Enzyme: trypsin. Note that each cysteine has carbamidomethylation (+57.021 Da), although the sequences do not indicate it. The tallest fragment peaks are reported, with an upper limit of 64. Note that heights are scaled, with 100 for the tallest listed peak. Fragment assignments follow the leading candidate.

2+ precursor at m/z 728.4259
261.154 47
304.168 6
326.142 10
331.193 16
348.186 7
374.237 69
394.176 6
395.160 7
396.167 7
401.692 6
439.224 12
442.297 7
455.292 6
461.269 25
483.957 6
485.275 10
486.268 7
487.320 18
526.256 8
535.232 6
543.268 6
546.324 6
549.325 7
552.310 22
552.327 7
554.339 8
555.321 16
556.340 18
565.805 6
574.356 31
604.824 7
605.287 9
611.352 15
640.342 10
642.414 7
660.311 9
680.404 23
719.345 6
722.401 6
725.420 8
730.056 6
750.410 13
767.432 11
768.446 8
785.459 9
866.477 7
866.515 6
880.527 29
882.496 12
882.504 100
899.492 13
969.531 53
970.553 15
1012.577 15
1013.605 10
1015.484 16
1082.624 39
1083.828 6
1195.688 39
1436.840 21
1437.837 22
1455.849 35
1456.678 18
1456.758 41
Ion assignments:
331.193,y3 +KPS
882.504,y8
969.531,y9 +S
485.275,y9^2
1082.624,y10 +L
1195.688,y11 +L
261.154,b2 +FL
374.237,b3 +L
487.320,b4 +L
574.356,b5 +S
785.459,b7 +PN
899.492,b8 +N
1012.577,b9 +L
556.340,b5-H2O
767.432,b7-H2O
1455.849,precursor
326.142,internal PNN
439.224,internal PNNL
552.310,internal PNNLL
680.404,internal PNNLLK
Proposed peptide: FLLLSPNNLLKPS
Match confidence: very high
Elemental formula: C69H114N16O18; Calculated monoisotopic mass: 1454.8497 Da; Share of listed intensity explained: 56%; Backbone bonds with an ion: 8 of 12; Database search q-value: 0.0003; Specificity: one end was not made by the enzyme; Residues whose order the peaks leave open: F1-L2, P6-N7, K11-S13